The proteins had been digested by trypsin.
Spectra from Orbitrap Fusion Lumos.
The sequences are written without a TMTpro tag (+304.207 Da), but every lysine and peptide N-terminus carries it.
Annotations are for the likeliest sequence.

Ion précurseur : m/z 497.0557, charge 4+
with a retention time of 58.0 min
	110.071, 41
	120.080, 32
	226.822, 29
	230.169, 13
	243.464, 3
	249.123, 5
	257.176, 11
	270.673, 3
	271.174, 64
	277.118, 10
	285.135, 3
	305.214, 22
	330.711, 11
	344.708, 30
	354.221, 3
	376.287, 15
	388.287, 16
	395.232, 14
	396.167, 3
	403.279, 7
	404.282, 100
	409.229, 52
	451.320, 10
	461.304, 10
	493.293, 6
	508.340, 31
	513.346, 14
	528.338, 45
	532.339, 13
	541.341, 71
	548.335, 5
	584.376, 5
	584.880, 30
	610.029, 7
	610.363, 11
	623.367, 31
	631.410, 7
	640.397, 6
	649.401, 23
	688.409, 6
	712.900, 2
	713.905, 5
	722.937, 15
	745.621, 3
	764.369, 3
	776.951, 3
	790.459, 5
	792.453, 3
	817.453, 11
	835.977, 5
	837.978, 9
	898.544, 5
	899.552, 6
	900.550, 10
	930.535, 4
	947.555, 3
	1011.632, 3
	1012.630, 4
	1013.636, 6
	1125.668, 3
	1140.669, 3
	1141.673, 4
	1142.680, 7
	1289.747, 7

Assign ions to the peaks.
110.07 [Imm-H] | 120.08 [Imm-F] | 249.12 [int(FE-CO)] | 271.17 [b2++] | 277.12 [int(FE)] | 285.14 [int(HF)] | 305.21 [cleaved tag] | 344.71 [b3++] | 376.29 [a1] | 404.28 [b1] | 409.23 [b4++] | 451.32 [y1] | 493.29 [b7+++] | 508.34 [y2] | 513.35 [a2] | 528.34 [y4++] | 541.34 [b2] | 548.34 [int(KD)] | 584.88 [y5++] | 623.37 [y3] | 640.40 [y6-H2O++] | 649.40 [y6++] | 688.41 [b3] | 722.94 [y7++] | 790.46 [int(EIKD)] | 817.45 [b4] | 930.54 [b5]

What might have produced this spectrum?
VHFEIKDGK - near certain, 99%